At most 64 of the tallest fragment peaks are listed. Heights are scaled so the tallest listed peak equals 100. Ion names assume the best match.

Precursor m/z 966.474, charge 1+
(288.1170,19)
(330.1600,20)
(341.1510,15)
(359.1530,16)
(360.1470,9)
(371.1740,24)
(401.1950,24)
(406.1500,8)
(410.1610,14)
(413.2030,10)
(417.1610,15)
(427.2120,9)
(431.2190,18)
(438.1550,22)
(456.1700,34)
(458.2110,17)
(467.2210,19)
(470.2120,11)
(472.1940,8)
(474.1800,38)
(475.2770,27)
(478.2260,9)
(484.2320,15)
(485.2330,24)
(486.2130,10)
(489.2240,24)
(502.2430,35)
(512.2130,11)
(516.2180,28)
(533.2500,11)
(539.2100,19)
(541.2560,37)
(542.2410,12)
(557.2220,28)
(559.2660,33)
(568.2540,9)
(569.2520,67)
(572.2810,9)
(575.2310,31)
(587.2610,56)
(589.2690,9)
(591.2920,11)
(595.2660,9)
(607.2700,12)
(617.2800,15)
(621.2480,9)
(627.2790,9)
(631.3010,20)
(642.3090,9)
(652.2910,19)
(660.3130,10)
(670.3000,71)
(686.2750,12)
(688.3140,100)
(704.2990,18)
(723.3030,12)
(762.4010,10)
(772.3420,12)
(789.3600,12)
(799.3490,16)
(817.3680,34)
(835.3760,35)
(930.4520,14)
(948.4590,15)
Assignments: b7 (688.31); b7-H2O (670.30); b6-H2O (569.25); b6 (587.26); b5 (474.18); b8 (835.38); b5-H2O (456.17); b8-H2O (817.37); a6 (559.27); internal ATDL (401.20); internal TDL (330.16); internal ATD (288.12); b4 (359.15); internal EATD (417.16); precursor-H2O (948.46); a7 (660.31); y7-H2O (762.40)
Call: GEATDLTFL (confidence 99%)
Chemical formula: C43H67N9O16
Calculated mass: 965.4706 Da
Cleavages seen: 5 of 8
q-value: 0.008
From protein: Unconventional myosin-Ic (MYO1C, O00159)
Residues: 502-510
Organism: Homo sapiens
Neutral mass: 965.467 Da

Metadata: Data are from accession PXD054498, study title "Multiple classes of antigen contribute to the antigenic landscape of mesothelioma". The biological material was derived from Homo sapiens. The study maps the HLA class I immunopeptidome of mesothelioma to find candidate vaccine antigens such as cancer-testis antigens, endogenous retrovirus peptides and modified peptides. This deposit holds four pleural effusion cell samples, one per patient with epithelioid mesothelioma, each analysed once; there is no control group. The sample: material: pleural effusion cells; clinical group: epithelioid malignant pleural mesothelioma; extract: HLA class I peptides (W6/32 immunoprecipitation). A protease was not used on the sample before the peptides were measured. Instrument = Bruker Daltonics timsTOF series.